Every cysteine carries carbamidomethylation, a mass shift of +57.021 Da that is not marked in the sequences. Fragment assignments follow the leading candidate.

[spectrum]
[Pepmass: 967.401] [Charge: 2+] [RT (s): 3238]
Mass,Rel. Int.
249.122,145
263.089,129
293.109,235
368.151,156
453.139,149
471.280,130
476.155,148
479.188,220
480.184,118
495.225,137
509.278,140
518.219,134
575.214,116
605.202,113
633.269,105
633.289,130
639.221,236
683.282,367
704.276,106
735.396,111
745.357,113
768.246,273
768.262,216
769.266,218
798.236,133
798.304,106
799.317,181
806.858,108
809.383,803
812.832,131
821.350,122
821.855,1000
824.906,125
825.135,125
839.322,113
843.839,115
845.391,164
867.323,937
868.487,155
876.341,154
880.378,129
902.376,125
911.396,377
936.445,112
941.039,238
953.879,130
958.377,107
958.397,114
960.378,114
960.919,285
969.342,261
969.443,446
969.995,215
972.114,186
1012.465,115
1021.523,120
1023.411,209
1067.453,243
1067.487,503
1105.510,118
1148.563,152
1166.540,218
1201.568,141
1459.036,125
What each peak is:
- 867.32: b6
- 1067.49: y9
- 911.40: y7
- 683.28: y5
- 639.22: b4
- 293.11: b2
- 479.19: b3
- 1166.54: y10
- 768.26: b5
- 1023.41: b8
- 1148.56: y10-H2O
- 476.16: internal EWC
- 812.83: y13-NH3 2+
- 821.35: y13 2+
- 958.40: p-H2O 2+
- 798.30: y6
Ranked matches:
1. YEWCEVGVLDYDEEK | 99%
PTMs: only the fixed ones
Calculated mass: 1932.8088 Da
Backbone bonds with an ion: 8 of 14
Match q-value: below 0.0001
Stretches of unproven order: Y1-E2, G7-V8, Y11-K15

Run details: Sample details: organism: Macaca fascicularis; material: sperm. Enzyme: trypsin. Instrument: timsTOF Pro.